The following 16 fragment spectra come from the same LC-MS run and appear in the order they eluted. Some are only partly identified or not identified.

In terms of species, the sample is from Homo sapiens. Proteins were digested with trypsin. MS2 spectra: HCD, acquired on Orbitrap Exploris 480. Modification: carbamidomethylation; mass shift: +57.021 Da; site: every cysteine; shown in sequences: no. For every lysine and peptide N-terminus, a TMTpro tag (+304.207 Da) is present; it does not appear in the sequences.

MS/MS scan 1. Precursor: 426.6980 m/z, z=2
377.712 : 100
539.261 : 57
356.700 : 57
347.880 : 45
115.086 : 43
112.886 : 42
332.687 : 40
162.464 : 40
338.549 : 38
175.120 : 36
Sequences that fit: unidentified
Observed mass: 851.381 Da

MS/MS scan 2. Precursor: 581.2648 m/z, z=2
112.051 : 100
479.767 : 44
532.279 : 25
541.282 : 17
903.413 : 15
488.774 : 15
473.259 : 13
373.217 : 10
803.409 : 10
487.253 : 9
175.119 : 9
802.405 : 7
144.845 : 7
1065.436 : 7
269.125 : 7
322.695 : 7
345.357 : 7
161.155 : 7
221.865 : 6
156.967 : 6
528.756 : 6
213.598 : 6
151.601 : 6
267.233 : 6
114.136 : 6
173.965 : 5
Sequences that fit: no reliable match
Observed mass: 1160.515 Da

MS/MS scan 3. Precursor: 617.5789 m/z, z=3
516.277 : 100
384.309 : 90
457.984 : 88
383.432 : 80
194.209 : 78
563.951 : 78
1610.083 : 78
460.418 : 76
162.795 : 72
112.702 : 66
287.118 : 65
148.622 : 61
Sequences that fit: unknown
Observed mass: 1849.715 Da

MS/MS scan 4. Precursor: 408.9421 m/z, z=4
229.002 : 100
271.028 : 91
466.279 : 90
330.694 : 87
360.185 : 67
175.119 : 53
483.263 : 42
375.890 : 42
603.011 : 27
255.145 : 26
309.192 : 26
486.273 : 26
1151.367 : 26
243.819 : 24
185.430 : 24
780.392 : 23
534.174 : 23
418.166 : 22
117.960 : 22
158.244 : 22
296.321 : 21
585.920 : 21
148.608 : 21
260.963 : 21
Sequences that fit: none found
Observed mass: 1631.739 Da

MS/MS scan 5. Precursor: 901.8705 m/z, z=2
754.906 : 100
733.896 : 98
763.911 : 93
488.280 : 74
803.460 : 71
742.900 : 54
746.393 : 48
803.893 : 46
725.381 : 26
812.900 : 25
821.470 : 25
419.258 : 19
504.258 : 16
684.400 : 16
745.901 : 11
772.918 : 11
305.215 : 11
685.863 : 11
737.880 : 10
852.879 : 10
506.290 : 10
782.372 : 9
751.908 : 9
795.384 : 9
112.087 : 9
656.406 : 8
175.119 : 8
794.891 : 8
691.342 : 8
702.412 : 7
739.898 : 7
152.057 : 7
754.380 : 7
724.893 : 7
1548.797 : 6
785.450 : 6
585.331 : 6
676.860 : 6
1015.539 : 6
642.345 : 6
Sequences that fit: none found
Observed mass: 1801.726 Da

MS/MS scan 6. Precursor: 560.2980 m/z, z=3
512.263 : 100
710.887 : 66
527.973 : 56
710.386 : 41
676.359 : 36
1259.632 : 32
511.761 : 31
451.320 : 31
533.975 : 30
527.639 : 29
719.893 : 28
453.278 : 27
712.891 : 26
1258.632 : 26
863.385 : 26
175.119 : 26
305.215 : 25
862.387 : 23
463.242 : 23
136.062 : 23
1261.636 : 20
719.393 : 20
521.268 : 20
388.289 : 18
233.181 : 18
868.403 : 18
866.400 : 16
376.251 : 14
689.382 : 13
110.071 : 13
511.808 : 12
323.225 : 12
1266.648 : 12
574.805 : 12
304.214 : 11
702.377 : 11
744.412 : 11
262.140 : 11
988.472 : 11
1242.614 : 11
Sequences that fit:
- AGAGDAS[Phospho]GTRK | 0.35
- AGAGDASGT[Phospho]RK | 0.35
The doubt is over which residue is modified.
Observed mass: 1677.872 Da
Assignments for the first candidate: 676.359 b5; 451.320 y1; 527.639 precursor-H3PO4+++; 453.278 y6-H3PO4++; 305.215 intact tag; 376.251 b1; 304.214 y2++

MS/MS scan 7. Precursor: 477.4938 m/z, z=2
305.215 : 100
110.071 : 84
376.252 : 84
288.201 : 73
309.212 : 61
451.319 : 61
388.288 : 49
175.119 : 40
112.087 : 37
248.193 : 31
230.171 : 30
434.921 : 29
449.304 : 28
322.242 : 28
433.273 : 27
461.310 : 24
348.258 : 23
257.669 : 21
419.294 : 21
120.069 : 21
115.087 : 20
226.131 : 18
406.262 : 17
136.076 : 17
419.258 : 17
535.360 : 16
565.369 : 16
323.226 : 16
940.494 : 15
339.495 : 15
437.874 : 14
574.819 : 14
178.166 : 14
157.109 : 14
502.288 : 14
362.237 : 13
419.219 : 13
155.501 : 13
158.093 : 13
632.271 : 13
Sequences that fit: unidentified
Observed mass: 952.973 Da

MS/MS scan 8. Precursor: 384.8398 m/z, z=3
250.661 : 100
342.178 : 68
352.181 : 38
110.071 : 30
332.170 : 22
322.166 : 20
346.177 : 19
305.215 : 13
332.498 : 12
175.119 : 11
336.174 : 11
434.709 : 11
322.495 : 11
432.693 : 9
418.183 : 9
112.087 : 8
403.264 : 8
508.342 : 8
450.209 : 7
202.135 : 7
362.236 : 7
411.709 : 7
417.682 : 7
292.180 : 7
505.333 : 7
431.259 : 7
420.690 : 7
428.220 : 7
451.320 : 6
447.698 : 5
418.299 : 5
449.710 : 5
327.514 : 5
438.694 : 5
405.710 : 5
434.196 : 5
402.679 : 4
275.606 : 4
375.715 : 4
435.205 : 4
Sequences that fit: unidentified
Observed mass: 1151.498 Da

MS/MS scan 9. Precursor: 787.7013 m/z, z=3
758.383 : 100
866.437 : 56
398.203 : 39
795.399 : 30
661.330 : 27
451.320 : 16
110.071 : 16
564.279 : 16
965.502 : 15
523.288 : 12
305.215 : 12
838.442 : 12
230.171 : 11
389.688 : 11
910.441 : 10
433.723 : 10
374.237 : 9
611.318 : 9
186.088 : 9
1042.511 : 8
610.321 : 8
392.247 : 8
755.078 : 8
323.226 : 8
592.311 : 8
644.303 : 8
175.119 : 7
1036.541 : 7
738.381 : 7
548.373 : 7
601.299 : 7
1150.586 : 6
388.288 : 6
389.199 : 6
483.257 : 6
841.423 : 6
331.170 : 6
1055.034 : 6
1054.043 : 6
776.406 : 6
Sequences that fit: no reliable match
Observed mass: 2360.082 Da

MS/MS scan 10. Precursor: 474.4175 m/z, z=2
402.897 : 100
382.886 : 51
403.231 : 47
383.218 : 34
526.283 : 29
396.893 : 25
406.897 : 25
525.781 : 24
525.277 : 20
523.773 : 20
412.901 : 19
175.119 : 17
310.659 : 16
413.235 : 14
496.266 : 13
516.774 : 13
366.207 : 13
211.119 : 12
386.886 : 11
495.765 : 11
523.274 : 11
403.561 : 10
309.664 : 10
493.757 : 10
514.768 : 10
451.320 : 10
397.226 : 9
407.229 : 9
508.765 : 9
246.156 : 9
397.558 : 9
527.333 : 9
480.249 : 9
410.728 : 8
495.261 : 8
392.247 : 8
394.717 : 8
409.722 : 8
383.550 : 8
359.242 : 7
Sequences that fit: not identified
Observed mass: 946.820 Da

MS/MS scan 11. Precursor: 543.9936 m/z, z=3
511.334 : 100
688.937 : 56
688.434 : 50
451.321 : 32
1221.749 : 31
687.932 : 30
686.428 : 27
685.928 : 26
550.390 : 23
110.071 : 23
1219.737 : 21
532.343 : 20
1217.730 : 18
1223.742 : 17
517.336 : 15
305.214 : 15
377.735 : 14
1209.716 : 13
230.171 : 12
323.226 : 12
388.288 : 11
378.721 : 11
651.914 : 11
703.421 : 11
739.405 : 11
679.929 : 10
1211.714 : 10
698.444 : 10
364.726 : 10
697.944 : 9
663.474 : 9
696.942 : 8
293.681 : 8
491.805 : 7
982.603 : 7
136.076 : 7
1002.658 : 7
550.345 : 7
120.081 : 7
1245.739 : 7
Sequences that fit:
- NLSHIYFK | 0.55
Observed mass: 1628.959 Da
Assignments: 451.321 y1; 110.071 immonium H; 532.343 b2; 305.214 intact tag; 378.721 b4++; 739.405 b4-NH3; 1211.714 y7; 136.076 immonium Y; 120.081 immonium F

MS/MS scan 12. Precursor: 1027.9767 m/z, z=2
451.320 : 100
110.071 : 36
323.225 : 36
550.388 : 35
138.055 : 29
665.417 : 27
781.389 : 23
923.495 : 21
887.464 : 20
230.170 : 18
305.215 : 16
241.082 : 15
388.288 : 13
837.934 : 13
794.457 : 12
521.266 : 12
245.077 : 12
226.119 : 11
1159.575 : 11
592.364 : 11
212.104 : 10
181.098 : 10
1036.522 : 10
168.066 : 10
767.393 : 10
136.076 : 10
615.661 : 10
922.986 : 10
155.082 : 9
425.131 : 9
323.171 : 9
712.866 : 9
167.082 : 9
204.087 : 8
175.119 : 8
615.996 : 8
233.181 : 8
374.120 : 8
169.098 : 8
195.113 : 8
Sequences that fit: unidentified
Observed mass: 2053.939 Da

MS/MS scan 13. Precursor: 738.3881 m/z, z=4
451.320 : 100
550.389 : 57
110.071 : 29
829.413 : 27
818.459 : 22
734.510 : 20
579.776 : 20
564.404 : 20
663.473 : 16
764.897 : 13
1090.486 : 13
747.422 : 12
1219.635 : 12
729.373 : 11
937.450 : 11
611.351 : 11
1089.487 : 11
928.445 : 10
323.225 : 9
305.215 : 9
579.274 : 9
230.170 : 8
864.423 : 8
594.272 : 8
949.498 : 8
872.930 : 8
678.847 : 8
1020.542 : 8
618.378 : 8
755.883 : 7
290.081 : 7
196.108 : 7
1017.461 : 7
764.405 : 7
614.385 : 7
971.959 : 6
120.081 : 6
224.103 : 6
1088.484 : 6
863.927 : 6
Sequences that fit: unidentified
Observed mass: 2949.523 Da

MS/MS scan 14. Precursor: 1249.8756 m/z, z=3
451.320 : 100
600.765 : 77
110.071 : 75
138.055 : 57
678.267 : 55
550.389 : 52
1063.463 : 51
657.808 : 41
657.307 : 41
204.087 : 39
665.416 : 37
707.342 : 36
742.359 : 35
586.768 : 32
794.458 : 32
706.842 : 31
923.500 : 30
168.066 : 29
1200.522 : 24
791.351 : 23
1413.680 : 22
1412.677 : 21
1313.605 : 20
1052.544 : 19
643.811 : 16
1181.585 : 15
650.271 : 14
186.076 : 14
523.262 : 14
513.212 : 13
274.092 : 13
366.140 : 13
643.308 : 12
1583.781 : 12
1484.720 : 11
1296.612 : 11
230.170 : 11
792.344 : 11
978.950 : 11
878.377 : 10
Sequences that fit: unassigned
Observed mass: 3746.605 Da

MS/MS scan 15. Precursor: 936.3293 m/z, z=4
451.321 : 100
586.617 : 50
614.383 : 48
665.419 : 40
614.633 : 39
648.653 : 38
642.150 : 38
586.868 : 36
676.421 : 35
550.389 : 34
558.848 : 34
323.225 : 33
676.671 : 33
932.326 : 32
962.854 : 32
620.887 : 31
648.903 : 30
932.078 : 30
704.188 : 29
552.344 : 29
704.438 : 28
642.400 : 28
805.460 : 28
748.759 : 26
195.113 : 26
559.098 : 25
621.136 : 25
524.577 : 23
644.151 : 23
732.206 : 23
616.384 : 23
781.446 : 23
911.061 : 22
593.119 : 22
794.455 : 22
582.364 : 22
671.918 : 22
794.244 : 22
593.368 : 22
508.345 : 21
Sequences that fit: none found
Observed mass: 3741.288 Da

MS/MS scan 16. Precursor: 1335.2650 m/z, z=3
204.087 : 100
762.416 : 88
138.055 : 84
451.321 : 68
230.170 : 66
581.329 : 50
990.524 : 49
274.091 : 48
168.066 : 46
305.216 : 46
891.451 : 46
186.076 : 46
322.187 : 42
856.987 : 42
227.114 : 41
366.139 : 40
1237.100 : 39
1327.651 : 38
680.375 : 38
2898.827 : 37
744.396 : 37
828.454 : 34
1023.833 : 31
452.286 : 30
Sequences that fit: unknown
Observed mass: 4002.773 Da